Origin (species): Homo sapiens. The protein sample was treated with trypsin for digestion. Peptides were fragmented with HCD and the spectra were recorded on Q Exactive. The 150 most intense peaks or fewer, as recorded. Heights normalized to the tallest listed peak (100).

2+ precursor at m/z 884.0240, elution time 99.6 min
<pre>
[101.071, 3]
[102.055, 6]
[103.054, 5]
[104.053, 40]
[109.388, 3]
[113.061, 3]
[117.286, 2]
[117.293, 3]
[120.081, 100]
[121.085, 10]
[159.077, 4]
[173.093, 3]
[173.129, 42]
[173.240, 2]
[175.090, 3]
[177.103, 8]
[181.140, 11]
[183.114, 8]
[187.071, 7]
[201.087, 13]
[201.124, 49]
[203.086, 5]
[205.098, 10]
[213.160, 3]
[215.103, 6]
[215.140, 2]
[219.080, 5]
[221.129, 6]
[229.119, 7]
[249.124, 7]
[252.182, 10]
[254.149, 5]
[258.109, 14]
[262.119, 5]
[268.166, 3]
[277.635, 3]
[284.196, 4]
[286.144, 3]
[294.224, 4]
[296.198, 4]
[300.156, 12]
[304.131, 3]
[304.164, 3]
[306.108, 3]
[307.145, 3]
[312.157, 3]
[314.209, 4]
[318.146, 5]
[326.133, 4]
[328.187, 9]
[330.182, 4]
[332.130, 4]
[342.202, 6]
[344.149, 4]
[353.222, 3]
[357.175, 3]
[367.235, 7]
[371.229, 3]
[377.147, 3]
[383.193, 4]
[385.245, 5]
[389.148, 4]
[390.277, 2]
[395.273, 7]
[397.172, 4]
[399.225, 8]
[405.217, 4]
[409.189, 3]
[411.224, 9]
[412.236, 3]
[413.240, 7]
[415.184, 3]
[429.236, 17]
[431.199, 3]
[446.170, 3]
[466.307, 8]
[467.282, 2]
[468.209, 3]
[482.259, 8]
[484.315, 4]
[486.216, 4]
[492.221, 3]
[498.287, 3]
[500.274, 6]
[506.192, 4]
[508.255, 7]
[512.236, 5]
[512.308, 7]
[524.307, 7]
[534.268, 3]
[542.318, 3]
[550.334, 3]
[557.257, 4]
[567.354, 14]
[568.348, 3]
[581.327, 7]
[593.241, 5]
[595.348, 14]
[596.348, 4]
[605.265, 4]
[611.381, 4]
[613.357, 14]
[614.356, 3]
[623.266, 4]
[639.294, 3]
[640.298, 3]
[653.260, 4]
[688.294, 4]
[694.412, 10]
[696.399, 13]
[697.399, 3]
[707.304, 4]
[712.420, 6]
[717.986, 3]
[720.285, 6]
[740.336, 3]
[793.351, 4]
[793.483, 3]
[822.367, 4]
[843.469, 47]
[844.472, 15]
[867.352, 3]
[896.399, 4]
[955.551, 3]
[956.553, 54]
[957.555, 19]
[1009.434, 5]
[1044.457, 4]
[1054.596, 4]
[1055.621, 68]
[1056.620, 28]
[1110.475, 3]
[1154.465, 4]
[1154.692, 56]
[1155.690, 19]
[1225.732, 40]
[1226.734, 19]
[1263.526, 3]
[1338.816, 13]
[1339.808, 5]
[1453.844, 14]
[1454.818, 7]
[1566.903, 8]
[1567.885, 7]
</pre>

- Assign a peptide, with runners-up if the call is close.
  - TVLDLAVVLFETATLR[+6.0201] [secure, 99%]

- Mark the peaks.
  120.08 immonium F
1055.62 y9
1154.69 y10
956.55 y8
201.12 b2
843.47 y7
173.13 a2
1225.73 y11
1056.62 y9 13C
1226.73 y11 13C
1155.69 y10 13C
957.56 y8 13C
429.24 b4
844.47 y7 13C
567.35 y5
1453.84 y13
595.35 b6-H2O
613.36 b6
1338.82 y12
696.40 y6
300.16 internal DLA
181.14 y1
121.09 immonium F 13C
694.41 b7-H2O
328.19 internal VLD
411.22 b4-H2O
399.23 internal DLAV
183.11 b2-H2O
466.31 y4
229.12 internal LD
524.31 b5-H2O
395.27 y3
413.24 internal LDLA
712.42 b7
342.20 internal LDL
102.06 immonium E
1339.81 y12 13C
596.35 b6-H2O 13C
314.21 b3
296.20 b3-H2O
284.20 internal LAV
294.22 y2
173.09 internal TA
793.48 b8-H2O
550.33 y5-NH3
614.36 b6 13C
542.32 b5
697.40 y6 13C
213.16 internal VL
215.14 internal TL

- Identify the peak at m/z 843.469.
  Assignment for m/z 843.469: y7, i.e. the last 7 residues (FETATLR), charge 1+.

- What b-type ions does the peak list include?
  b2, b3, b4, b5, b6 and b7.